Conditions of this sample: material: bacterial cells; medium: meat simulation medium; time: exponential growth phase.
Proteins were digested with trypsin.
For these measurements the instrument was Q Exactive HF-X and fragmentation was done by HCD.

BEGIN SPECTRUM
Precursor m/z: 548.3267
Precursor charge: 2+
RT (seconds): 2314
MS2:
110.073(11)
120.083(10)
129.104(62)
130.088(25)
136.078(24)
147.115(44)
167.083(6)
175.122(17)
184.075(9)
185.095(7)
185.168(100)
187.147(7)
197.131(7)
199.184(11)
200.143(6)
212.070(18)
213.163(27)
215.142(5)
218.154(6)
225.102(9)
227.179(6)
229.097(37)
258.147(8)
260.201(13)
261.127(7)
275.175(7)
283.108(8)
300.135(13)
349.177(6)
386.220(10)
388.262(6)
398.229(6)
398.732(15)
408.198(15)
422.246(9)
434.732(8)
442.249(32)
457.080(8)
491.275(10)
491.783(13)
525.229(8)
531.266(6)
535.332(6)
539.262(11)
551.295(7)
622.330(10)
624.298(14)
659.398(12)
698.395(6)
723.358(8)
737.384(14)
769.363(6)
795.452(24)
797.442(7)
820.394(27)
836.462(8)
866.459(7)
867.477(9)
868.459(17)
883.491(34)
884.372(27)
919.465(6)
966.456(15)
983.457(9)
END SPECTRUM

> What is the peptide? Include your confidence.
- LVSHNWVLK - very high

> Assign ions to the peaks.
y1 (147.12), y2 (260.20), y5 (659.40), y6++ (398.73), y7 (883.49), y7++ (442.25), y8++ (491.78), b2 (213.16), b6 (737.38), y1-H2O (129.10), y1-NH3 (130.09), y7-NH3 (866.46), a2 (185.17), int(SHNW) (525.23), H immonium (110.07)
Probable second peptide in the scan: NNAPYFIQK [z=2] - b2 (229.10), y2 (275.18), b3 (300.14), y3 (388.26), y4 (535.33), y5 (698.40), y6 (795.45)